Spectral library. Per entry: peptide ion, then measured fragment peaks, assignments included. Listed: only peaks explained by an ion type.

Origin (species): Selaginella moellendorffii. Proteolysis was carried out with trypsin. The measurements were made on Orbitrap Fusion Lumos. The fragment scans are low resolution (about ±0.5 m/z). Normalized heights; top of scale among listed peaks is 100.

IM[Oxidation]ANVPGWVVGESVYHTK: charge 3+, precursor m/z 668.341
510.46 7 y9(2+)
545.37 9 b5
631.06 16 y17(3+)
647.48 23 y5
729.95 17 y13(2+)
734.59 5 y6
836.84 13 y15(2+)
863.77 12 y7 or y16-NH3(2+)
872.36 100 y16(2+)
885.51 5 b8
920.65 17 y8
921.67 9 y8 iso1
945.81 8 y17(2+)
984.66 6 b9
1019.75 9 y9
1020.81 6 y9 iso1
Conf.: 0.99

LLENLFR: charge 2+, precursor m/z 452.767
199.22 14 a2
227.25 26 b2
322.31 12 y2
396.59 9 y6(2+)
435.38 9 y3
444.07 36 parent-H2O(2+)
549.51 15 y4
550.55 3 y4 iso1
583.51 5 b5
678.50 100 y5
679.49 46 y5 iso1
791.67 9 y6
792.70 4 y6 iso1
Conf.: 0.99

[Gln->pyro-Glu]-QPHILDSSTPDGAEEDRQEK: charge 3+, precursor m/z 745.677
431.29 19 b8(2+) or a4
637.64 29 y11(2+)
676.68 65 y18(3+)
731.47 30 y13(2+)
775.12 51 y14(2+)
832.77 49 y15(2+)
889.33 100 y16(2+)
916.39 11 b17(2+) or y7-NH3
945.78 38 y17(2+)
Conf.: 0.99